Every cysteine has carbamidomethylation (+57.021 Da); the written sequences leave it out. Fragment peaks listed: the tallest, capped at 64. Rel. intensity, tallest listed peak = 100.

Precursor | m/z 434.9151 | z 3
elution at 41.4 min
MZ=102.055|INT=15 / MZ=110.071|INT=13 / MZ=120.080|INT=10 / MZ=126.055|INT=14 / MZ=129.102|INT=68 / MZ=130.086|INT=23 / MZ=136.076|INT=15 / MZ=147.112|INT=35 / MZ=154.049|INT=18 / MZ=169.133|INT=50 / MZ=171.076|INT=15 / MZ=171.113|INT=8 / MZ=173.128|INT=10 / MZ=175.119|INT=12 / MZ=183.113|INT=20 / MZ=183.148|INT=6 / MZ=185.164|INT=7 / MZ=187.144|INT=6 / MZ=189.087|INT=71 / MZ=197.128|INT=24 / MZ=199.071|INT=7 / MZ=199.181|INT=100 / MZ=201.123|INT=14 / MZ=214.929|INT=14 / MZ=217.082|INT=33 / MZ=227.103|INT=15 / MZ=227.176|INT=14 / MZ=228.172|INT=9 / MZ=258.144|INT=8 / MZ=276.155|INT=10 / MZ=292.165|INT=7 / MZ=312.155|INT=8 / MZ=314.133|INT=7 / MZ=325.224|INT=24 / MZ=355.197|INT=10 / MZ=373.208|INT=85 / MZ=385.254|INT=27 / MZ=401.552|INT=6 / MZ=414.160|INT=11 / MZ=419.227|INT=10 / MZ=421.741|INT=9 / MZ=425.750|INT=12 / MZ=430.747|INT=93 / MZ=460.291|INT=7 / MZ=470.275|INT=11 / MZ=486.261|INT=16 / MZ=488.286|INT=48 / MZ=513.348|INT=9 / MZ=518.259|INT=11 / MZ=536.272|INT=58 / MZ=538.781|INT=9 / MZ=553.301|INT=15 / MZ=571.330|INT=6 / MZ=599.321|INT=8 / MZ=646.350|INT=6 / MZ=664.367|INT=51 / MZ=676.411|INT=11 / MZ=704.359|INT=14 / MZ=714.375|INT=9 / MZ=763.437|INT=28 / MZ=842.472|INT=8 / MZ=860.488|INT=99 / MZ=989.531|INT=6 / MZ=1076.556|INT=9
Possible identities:
1. IISEPVKYPEK, probability 99%
Formula: C61H99N13O18
Precursor error: +0.3 ppm
Matched intensity: 80%
Backbone bonds with an ion: 9 of 10
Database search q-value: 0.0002
Organism: Mus musculus
Observed mass: 1301.723 Da
Fragment ions: y1 (147.112); y2 (276.155); y3 (373.208); y4 (536.272); y5 (664.367); y6 (763.437); y7 (860.488); y7++ (430.747); y8 (989.531); y9 (1076.556); y9++ (538.781); b2 (227.176); y1-H2O (129.102); y1-NH3 (130.086); y2-H2O (258.144); y3-H2O (355.197); y4-H2O (518.259); y5-H2O (646.350); y7-H2O (842.472); y7-H2O++ (421.741); y8-H2O++ (486.261); a2 (199.181); internal PV-CO (169.133); internal IS-CO (173.128); internal IS-H2O (183.113); internal SE-CO (189.087); internal PV (197.128); internal SE-H2O (199.071); internal IS (201.123); internal SE (217.082); internal EP (227.103); internal VK (228.172); internal KY (292.165); internal SEP (314.133); internal PVK (325.224); internal PVKY (488.286); Imm-E (102.055); Imm-Y (136.076)

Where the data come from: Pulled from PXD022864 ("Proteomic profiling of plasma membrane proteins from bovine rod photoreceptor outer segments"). Organisms in this study: Bos taurus and Mus musculus. Experimental condition: material: retina serial section; section number: 2. Protease used: trypsin. Precursors were fragmented using HCD; instrument: Q Exactive HF.